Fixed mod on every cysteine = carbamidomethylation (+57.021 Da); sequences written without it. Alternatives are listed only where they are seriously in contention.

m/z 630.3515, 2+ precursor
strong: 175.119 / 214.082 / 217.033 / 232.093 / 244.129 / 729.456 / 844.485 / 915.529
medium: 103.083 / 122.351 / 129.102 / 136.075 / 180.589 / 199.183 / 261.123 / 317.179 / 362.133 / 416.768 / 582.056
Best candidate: SGSLADTQIIVR - 90%
Modified residues: none | Elemental formula: C53H94N16O19 | Theoretical neutral mass: 1258.6881 Da | Mass error: +0.3 ppm | Explained intensity: 52% | Cleavages seen: 5 of 11 | Species: Anncaliia algerae | Precursor neutral mass: 1258.688 Da | Order not shown by the fragments: S1-S3, T7-V11
What each peak is: 175.119 is y1 | 214.082 is b3-H2O | 232.093 is b3 | 729.456 is y6 | 844.485 is y7 | 915.529 is y8

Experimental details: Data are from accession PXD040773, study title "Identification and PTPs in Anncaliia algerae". Organism: Anncaliia algerae. Experimental condition: material: purified polar tubes from germinated spores; extract: sequential extract: 2.5% SDS, then 2.5% SDS with 100 mM DTT. Protease: trypsin. Recorded with HCD fragmentation (instrument: Q Exactive HF).